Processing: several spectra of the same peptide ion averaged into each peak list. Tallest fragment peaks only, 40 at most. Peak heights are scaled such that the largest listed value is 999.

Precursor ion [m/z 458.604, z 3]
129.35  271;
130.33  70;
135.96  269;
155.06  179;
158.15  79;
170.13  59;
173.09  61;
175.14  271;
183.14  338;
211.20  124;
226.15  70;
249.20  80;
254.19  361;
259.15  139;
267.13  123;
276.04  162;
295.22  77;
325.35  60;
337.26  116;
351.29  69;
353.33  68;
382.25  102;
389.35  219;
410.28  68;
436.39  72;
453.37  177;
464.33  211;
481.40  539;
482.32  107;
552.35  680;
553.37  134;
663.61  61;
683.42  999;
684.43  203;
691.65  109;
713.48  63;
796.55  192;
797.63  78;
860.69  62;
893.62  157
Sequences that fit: {"KVPGVPIMYITR": "99%"}
Modified residues: none; Molecular formula: C64H108N16O15S; Intensity explained: 62%; Bond coverage: 8 of 11
Interpreted peaks: 158.15 y1-NH3+ | 175.14 y1+ | 211.20 b2-NH3+ | 259.15 y2-NH3+ | 325.35 b3+ | 337.26 b7-H2O++ | 382.25 b4+ | 389.35 y3+ | 464.33 b5-NH3+ | 481.40 b5+ | 482.32 b5+ M+1 | 552.35 y4+ | 553.37 y4+ M+1 | 683.42 y5+ | 684.43 y5+ M+1 | 691.65 b7+ | 796.55 y6+ | 797.63 y6+ M+1 | 893.62 y7+

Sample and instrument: Organism of origin: Zea mays. The fragments were produced by HCD. Fragment tolerance: 0.5 m/z.